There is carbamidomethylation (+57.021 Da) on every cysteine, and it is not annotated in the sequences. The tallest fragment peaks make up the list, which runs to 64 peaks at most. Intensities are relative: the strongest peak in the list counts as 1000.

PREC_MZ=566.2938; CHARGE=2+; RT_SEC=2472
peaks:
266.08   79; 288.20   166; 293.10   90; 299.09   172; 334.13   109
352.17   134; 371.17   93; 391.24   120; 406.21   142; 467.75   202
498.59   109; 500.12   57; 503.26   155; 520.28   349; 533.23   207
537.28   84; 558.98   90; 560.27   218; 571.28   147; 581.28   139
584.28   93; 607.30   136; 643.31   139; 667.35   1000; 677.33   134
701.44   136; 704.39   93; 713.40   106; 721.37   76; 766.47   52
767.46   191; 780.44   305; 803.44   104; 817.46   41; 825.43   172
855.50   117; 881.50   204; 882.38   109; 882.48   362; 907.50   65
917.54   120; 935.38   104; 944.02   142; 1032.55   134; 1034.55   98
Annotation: 406.21 = y(3)-NH3, 503.26 = y(4)-NH3, 520.28 = y(4), 667.35 = y(5), 780.44 = y(6), 881.50 = y(7)
Best hit: SYTIFPFTR
Reliability: 99%
Molecular formula: C55H78N12O14; Theoretical neutral mass: 1130.5760 Da; Species: Caulobacter vibrioides; Measured neutral mass: 1130.573 Da; Order taken from the database: S1-Y2, P6-R9

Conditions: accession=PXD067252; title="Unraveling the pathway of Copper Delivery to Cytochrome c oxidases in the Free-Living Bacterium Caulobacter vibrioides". Sample origin: Caulobacter vibrioides NA1000. Sample conditions: strain: NA1000; material: whole cells. The protein sample was treated with trypsin for digestion. Run on timsTOF Pro.